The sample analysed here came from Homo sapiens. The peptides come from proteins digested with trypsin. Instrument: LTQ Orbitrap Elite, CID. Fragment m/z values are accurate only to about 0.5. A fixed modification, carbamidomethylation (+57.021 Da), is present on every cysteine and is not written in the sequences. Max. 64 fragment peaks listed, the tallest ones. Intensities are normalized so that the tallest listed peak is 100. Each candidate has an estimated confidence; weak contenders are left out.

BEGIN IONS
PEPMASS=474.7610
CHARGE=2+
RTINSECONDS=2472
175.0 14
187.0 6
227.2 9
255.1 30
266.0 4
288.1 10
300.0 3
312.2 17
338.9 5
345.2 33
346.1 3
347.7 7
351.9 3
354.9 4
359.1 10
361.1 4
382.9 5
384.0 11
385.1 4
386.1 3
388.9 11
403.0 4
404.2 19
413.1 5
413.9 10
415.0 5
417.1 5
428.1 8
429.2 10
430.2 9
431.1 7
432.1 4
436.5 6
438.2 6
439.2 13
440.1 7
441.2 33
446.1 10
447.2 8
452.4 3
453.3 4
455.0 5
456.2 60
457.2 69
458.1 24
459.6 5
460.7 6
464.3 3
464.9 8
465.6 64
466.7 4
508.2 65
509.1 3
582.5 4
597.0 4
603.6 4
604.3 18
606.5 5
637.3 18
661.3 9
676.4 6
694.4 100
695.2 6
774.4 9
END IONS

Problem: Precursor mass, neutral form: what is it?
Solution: Evaluating 2 × (m/z − 1.00728) gives 947.507 Da.

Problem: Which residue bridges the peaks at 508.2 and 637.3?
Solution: The residue mass of glutamate (E) is 129.0, which matches the gap of 129.1.

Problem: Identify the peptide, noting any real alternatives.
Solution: (+27.99)-LIGEYGLR, probability 90%

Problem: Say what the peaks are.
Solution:
y1: 175.0
y2: 288.1
y3: 345.2
y4: 508.2
y5: 637.3
y6: 694.4
y7^2+: 404.2
b2: 255.1
b3: 312.2
b4: 441.2
b5: 604.3
b6: 661.3
b7: 774.4
y6-18: 676.4
a2: 227.2
precursor-18^2+: 465.6
y4 13C: 509.1
y6 13C: 695.2

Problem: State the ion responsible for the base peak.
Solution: m/z 694.4 is due to y6, that is, the last 6 residues (GEYGLR), charge 1+.

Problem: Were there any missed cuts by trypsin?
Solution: No site was missed.

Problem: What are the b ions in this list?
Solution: b2, b3, b4, b5, b6 and b7.